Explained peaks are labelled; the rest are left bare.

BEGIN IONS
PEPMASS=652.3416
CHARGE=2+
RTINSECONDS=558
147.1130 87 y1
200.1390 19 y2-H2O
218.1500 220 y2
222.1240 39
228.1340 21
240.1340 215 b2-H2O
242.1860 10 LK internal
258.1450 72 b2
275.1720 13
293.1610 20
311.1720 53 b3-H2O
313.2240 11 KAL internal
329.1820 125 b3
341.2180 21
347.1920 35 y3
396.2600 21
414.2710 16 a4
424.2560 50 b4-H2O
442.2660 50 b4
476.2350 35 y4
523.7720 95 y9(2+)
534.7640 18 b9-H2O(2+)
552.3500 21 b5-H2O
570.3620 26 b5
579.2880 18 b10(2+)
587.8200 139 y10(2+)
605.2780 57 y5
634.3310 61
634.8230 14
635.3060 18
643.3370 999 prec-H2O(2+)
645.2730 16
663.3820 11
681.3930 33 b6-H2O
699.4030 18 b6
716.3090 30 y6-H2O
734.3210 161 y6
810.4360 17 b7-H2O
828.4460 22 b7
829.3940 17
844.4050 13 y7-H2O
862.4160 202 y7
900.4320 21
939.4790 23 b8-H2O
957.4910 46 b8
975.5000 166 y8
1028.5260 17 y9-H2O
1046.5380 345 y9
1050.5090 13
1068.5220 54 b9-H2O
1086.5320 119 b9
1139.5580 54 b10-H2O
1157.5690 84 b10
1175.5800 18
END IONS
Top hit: EKALKEEEEAK
Conf.: confident, 99%
Runners-up: none
Molecular formula: C55H94N14O22
Share of listed intensity explained: 92%
Protein match: Splicing factor Cactin (TGME49_244380, S8GPP8)
Position in protein: 380-390
Species: Toxoplasma gondii
Precursor neutral mass: 1302.669 Da
Order not fixed by the main ion series: none

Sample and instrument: The sample is from Toxoplasma gondii ME49. The sample: extract: streptavidin enrichment of biotinylated proteins, in-gel tryptic digest. Digestion protease: trypsin.